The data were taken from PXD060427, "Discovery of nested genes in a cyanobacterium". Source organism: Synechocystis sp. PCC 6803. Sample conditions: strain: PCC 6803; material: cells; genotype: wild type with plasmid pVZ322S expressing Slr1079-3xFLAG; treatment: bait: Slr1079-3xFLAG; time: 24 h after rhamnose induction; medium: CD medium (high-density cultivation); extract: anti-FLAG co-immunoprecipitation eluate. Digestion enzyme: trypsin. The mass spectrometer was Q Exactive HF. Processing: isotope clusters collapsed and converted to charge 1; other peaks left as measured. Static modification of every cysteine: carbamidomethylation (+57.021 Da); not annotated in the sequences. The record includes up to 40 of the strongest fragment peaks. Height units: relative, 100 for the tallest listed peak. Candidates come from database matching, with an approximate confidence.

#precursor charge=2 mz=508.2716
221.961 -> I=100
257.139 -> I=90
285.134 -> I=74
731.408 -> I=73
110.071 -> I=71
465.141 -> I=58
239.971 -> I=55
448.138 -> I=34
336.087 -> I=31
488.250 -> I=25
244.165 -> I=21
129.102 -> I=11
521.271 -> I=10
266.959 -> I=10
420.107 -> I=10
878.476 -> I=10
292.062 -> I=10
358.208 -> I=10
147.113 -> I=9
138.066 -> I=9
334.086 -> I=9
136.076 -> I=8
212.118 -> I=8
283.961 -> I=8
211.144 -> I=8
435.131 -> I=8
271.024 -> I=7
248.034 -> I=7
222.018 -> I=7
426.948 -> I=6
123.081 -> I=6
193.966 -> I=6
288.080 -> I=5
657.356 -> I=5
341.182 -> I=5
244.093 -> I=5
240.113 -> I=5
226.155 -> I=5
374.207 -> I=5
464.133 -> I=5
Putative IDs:
1. HFPLYNPK 0.99
Modified residues: none; Formula: C50H70N12O11; Calculated mass: 1014.5287 Da; Precursor mass error: -0.1 ppm; Explained intensity: 51%; Backbone bonds with an ion: 6 of 7; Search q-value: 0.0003; Protein: Large ribosomal subunit protein uL15 (rplO, P73303); Location: 66-73; Taxon: Synechocystis sp.; Measured neutral mass: 1014.529 Da; Order not shown by the fragments: P3-L4
Peak identities: imm H (110.071), y1-H2O (129.102), imm Y (136.076), y1 (147.113), int PL (211.144), y2-H2O (226.155), y2 (244.165), a2 (257.139), b2 (285.134), y3-NH3 (341.182), y3 (358.208), int PLY (374.207), int PLYN (488.250), y4 (521.271), y6 (731.408), y7 (878.476)